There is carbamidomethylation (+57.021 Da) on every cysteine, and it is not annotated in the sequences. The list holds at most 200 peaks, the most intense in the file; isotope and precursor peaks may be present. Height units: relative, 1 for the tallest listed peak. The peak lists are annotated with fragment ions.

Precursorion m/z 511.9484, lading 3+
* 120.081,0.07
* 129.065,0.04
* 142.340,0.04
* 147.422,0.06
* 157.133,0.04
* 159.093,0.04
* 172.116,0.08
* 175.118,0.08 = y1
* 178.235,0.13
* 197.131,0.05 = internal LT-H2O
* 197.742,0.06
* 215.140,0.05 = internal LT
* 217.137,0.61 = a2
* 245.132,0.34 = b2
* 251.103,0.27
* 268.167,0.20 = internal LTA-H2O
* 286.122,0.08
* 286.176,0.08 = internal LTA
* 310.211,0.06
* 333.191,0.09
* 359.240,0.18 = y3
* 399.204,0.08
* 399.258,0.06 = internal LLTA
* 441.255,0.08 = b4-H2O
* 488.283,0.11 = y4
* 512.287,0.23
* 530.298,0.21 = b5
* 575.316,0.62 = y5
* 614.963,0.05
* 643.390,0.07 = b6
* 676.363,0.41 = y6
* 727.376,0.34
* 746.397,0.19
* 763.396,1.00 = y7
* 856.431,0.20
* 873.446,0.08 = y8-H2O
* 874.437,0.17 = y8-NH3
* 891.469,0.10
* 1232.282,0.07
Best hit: MLLTALQSTSEALR (99%)
Formula: C65H116N18O22S | Calculated mass: 1532.8232 Da | Cleavages seen: 9 of 13 | From protein: LOW QUALITY PROTEIN: importin-5-like (LOC113492859, A0A7E5VDK5) | Order not shown by the fragments: M1-L2, L3-A5, A12-L13

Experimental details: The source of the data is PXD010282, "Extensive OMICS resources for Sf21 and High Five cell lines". The study's record names Spodoptera frugiperda and Trichoplusia ni. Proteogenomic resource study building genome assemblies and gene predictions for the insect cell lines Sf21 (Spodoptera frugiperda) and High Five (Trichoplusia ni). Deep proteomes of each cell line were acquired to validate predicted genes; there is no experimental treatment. Sample conditions: strain: High Five; material: cells; extract: tryptic peptides, high pH reversed-phase prefractionated; method: MaxQuant Andromeda peak list, HCD FTMS. The proteins were cleaved with trypsin. Fragment peaks have been charge-reduced to 1+ wherever their charge could be determined.